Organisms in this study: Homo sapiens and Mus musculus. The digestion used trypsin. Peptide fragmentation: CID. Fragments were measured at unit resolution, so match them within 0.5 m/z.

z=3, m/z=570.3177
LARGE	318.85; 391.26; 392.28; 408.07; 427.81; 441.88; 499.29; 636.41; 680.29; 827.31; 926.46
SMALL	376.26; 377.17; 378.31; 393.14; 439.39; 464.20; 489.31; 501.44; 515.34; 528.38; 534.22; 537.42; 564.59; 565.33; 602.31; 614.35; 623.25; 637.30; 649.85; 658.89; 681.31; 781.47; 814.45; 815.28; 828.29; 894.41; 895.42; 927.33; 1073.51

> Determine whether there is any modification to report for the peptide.
Yes. To be listed: a TMT 6/10/11-plex tag on the N-terminus.

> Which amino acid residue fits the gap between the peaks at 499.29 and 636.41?
The difference is 137.12, which corresponds to histidine (H), residue mass 137.06.

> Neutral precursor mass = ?
The calculation (m/z − 1.00728) × 3 returns 1707.931 Da.

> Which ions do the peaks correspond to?
393.14 is y(3); 464.20 is y(4); 565.33 is y(5); 680.29 is y(6); 827.31 is y(7); 926.46 is y(8); 1073.51 is y(9); 537.42 is y(9) 2+; 499.29 is b(3); 636.41 is b(4); 318.85 is b(4) 2+; 392.28 is b(5) 2+; 441.88 is b(6) 2+; 515.34 is b(7) 2+; 623.25 is b(9) 2+; 658.89 is b(10) 2+; 528.38 is y(9)-H2O 2+; 614.35 is b(9)-H2O 2+; 649.85 is b(10)-H2O 2+; 564.59 is parent-H2O 3+; 637.30 is b(4) 13C; 681.31 is y(6) 13C; 828.29 is y(7) 13C; 927.33 is y(8) 13C

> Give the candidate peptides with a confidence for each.
(+229.16)-IGVHFVFDTAFAR (firm, 99%)

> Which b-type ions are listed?
b3, b4, b5, b6, b7, b9 and b10.

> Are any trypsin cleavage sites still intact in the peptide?
None.